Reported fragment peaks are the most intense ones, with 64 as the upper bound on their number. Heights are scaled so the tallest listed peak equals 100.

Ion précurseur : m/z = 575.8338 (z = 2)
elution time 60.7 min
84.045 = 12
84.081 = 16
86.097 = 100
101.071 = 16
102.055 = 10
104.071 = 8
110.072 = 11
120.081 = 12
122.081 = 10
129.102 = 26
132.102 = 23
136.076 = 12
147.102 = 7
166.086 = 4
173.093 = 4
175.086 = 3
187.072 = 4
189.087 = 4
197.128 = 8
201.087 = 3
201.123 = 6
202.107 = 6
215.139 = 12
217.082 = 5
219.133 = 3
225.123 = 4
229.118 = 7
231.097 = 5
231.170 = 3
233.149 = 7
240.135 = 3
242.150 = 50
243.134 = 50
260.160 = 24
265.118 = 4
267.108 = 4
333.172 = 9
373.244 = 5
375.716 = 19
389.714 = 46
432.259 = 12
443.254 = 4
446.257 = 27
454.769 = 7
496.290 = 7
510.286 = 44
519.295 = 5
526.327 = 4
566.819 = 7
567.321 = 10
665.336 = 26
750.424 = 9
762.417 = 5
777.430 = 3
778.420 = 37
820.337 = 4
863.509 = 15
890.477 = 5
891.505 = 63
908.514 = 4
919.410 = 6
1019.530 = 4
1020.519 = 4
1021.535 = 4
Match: IEREHLIQL, probability 99%
Modifications: none; Formula: C51H87N15O15; Calculated mass: 1149.6506 Da; Mass error: +2.1 ppm; From protein: TBC1 domain family member 10A (TBC1D10A, Q9BXI6); Protein positions: 361-369; Species: Homo sapiens; Measured neutral mass: 1149.653 Da; Residues whose order the peaks leave open: R3-H5
Peak identities: imm E-H2O at 84.045; imm L/I at 86.097; imm Q at 101.071; imm E at 102.055; imm H at 110.072; y(1) at 132.102; a(2) at 215.139; b(2)-H2O at 225.123; y(2)-H2O at 242.150; b(2) at 243.134; y(2) at 260.160; internal-EH at 267.108; b(5)(2+) at 333.172; y(3) at 373.244; b(6)(2+) at 389.714; b(7)(2+) at 446.257; y(7)(2+) at 454.769; b(8)(2+) at 510.286; y(8)(2+) at 519.295; prec-NH3(2+) at 567.321; b(5) at 665.336; a(6) at 750.424; b(6) at 778.420; a(7) at 863.509; b(7) at 891.505

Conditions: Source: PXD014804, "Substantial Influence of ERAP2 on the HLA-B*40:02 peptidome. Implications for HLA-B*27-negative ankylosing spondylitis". The sample was prepared from Homo sapiens. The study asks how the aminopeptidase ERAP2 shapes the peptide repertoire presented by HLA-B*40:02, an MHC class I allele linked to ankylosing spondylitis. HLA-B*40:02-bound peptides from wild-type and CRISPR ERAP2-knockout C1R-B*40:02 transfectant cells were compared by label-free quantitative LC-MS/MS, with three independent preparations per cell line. HLA class I peptides immunopurified from 1x10^9 cells with W6/32 antibody, eluted with 1% TFA, 5 kDa filtered; Reprosil C18-Aqua capillary column, 180 min 7-40% acetonitrile gradient, Q Exactive Plus data-dependent MS/MS. Sample conditions: strain: HMy2.C1R transfected with HLA-B*40:02; material: B lymphoblastoid cells; extract: HLA class I-bound peptides (W6/32 immunoaffinity, acid elution). Which protease was used? None; the peptides were measured undigested. Fragmentation mode: HCD.